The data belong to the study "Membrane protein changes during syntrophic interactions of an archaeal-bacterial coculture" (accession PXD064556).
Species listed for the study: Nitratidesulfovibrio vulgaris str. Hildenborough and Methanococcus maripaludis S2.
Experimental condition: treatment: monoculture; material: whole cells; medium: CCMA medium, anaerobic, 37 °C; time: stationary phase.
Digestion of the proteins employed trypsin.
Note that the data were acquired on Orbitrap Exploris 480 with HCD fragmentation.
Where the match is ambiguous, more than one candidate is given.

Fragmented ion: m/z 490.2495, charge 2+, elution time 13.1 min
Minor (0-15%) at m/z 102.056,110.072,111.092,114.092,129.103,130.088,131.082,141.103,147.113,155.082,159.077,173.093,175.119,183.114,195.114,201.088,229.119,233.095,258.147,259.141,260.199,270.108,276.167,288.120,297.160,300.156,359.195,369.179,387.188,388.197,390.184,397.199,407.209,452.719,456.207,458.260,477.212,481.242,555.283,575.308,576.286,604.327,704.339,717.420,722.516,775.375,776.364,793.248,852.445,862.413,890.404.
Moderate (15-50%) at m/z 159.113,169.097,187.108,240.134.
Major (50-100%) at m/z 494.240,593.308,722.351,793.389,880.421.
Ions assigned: 175.119 y1 +R, 276.167 y2 +T, 407.209 y3 +M, 494.240 y4 +S, 593.308 y5 +V, 297.160 y5^2+, 722.351 y6 +E, 793.389 y7 +A, 397.199 y7^2+, 880.421 y8 +S, 187.108 b2 +VS, 258.147 b3 +A, 387.188 b4 +E, 259.141 y2-NH3, 390.184 y3-NH3, 477.212 y4-NH3, 576.286 y5-NH3, 775.375 y7-H2O, 776.364 y7-NH3, 388.197 y7-H2O^2+, 862.413 y8-H2O, 169.097 b2-H2O, 240.134 b3-H2O, 369.179 b4-H2O, 555.283 b6-H2O, 159.113 a2, 359.195 a4, 481.242 precursor-H2O^2+, 131.082 SA-CO internal, 159.077 SA internal, 173.093 AE-CO internal, 201.088 AE internal, 229.119 EV internal, 233.095 MT internal, 270.108 SAE-H2O internal, 288.120 SAE internal, 300.156 AEV internal, 102.056 imm. E
Call: VSAEVSMTR, probability 99%
Molecular formula: C39H70N12O15S; Theoretical neutral mass: 978.4804 Da; Mass error: +4.1 ppm; Matched intensity: 93%; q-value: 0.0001; Source protein: Archaeal glutamate synthase [NADPH] (gltB, Q6M137); Protein positions: 268-276; Observed mass: 978.484 Da